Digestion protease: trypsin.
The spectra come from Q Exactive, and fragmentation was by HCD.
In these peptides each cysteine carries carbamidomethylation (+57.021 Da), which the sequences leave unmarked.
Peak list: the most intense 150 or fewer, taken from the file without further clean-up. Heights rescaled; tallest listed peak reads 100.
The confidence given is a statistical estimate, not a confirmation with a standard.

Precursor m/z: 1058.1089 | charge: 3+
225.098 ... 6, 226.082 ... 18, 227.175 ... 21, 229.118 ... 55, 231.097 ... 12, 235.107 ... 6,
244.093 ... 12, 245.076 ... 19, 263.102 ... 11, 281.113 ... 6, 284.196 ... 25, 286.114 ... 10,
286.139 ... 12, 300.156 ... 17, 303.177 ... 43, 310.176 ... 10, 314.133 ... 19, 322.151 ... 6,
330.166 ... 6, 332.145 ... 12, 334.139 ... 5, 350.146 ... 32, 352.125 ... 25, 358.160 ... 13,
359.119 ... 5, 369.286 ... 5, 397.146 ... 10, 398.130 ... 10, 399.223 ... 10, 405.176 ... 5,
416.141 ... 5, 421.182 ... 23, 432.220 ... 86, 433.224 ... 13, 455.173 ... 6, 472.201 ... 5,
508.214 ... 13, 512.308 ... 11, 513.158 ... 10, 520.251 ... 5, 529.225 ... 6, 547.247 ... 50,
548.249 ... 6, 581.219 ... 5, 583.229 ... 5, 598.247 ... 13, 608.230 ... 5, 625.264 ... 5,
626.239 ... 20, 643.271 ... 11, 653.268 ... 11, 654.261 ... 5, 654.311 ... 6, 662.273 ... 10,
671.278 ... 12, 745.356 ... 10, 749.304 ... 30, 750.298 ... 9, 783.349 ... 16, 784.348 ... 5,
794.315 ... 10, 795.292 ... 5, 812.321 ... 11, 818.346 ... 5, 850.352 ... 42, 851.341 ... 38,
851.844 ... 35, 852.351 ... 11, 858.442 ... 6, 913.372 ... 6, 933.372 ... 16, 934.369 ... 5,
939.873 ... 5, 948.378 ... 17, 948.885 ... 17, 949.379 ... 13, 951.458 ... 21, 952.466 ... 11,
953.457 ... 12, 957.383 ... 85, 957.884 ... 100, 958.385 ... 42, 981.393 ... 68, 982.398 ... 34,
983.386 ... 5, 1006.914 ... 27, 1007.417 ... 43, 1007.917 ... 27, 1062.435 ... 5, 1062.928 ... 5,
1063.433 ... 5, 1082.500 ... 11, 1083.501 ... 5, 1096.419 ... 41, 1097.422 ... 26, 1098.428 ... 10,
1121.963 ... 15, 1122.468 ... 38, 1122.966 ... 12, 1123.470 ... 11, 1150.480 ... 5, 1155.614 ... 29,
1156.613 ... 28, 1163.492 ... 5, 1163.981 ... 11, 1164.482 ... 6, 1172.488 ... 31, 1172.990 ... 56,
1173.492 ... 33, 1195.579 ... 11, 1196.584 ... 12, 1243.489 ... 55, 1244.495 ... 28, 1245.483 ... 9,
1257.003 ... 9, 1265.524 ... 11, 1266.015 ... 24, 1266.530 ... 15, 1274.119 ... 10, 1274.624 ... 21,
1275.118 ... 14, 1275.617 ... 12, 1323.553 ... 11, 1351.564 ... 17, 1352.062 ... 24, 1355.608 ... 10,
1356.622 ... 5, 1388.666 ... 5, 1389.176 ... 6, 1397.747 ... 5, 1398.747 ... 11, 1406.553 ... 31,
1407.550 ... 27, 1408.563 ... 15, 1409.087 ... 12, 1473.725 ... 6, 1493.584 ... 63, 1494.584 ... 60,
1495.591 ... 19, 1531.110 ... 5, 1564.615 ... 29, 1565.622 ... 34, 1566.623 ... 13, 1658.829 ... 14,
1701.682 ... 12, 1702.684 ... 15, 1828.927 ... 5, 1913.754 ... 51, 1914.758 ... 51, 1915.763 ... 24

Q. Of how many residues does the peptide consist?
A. It has 28 residues.

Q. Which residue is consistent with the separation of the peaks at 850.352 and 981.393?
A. The peaks are 131.041 apart, matching methionine (M) with residue mass 131.040.

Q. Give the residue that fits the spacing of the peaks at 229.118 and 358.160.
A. The interval measures 129.042 and matches glutamate (E), residue mass 129.043.

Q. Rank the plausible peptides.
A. LDENGNWTTEVPDHASYFDMTSDDEGAR (almost certain)

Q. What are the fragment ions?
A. 303.18 is y3 +GAR | 432.22 is y4 +E | 547.25 is y5 +D | 662.27 is y6 +D | 749.30 is y7 +S | 850.35 is y8 +T | 981.39 is y9 +M | 1096.42 is y10 +D | 1243.49 is y11 +F | 1406.55 is y12 +Y | 1493.58 is y13 +S | 1564.62 is y14 +A | 1701.68 is y15 +H | 851.34 is y15++ | 1913.75 is y17 +PD | 957.38 is y17++ | 1006.91 is y18++ +V | 1121.96 is y20++ +TE | 1172.49 is y21++ +T | 1265.52 is y22++ +W | 229.12 is b2 +LD | 358.16 is b3 +E | 472.20 is b4 +N | 529.23 is b5 +G | 643.27 is b6 +N | 948.38 is y17-H2O++ | 1062.44 is y19-H2O++ | 1163.98 is y21-NH3++ | 1257.00 is y22-NH3++ | 455.17 is b4-NH3 | 626.24 is b6-NH3 | 812.32 is b7-NH3 | 913.37 is b8-NH3 | 330.17 is a3 | 226.08 is int. EN-H2O | 231.10 is int. TE | 235.11 is int. FD-CO | 244.09 is int. EN | 245.08 is int. DE | 263.10 is int. FD | 286.11 is int. NGN | 314.13 is int. TTE-H2O | 332.15 is int. TTE | 350.15 is int. PDH | 359.12 is int. DEN | 416.14 is int. DENG | 421.18 is int. PDHA | 508.21 is int. PDHAS | 671.28 is int. PDHASY | 433.22 is y4 M+1 | 548.25 is y5 M+1 | 851.84 is y15++ M+1 | 852.35 is y15++ M+2 | 948.89 is y17-H2O++ M+1 | 949.38 is y17-H2O++ M+2 | 957.88 is y17++ M+1 | 958.39 is y17++ M+2 | 982.40 is y9 M+1 | 1007.42 is y18++ M+1 | 1007.92 is y18++ M+2 | 1062.93 is y19-H2O++ M+1 | 1063.43 is y19-H2O++ M+2 | 1097.42 is y10 M+1 | 1098.43 is y10 M+2 | 1122.47 is y20++ M+1 | 1122.97 is y20++ M+2 | 1123.47 is y20++ M+3 | 1164.48 is y21-NH3++ M+1 | 1172.99 is y21++ M+1 | 1173.49 is y21++ M+2 | 1244.50 is y11 M+1 | 1266.02 is y22++ M+1 | 1407.55 is y12 M+1 | 1408.56 is y12 M+2 | 1494.58 is y13 M+1 | 1495.59 is y13 M+2 | 1565.62 is y14 M+1 | 1566.62 is y14 M+2 | 1702.68 is y15 M+1 | 1914.76 is y17 M+1 | 1915.76 is y17 M+2

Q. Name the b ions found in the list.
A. b2, b3, b4, b5 and b6.